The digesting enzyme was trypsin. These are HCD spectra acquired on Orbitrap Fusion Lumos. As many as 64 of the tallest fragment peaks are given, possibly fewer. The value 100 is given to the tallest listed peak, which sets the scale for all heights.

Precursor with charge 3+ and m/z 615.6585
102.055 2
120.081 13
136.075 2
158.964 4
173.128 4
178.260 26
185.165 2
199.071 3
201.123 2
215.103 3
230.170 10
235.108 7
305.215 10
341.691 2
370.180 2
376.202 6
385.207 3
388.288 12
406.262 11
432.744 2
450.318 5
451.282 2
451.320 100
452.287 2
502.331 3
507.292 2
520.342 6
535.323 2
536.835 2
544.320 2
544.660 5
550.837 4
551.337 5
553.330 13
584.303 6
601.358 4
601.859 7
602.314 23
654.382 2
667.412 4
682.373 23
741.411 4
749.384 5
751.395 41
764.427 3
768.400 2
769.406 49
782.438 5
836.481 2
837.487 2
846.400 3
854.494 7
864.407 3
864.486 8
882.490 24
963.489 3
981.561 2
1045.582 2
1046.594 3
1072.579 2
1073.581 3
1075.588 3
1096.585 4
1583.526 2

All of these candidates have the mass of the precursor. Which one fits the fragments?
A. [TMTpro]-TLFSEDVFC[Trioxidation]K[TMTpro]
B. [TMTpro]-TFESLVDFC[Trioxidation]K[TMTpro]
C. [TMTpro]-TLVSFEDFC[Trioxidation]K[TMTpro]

B, i.e. [TMTpro]-TFESLVDFC[Trioxidation]K[TMTpro]. Per candidate, the matched b and y ions number 7 for A, 11 for B and 7 for C.

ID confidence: 90%
Ion assignments: 451.320 = y(1)+ | 602.314 = y(2)+ | 749.384 = y(3)+ | 864.407 = y(4)+ | 406.262 = b(1)+ | 553.330 = b(2)+ | 682.373 = b(3)+ | 769.406 = b(4)+ | 882.490 = b(5)+ | 981.561 = b(6)+ | 1096.585 = b(7)+ | 584.303 = y(2)-H2O+ | 846.400 = y(4)-H2O+ | 535.323 = b(2)-H2O+ | 751.395 = b(4)-H2O+ | 864.486 = b(5)-H2O+ | 654.382 = a(3)+ | 741.411 = a(4)+ | 854.494 = a(5)+ | 173.128 = int. SL-CO | 201.123 = int. SL | 215.103 = int. VD | 102.055 = imm E | 120.081 = imm F | 305.215 = tag ion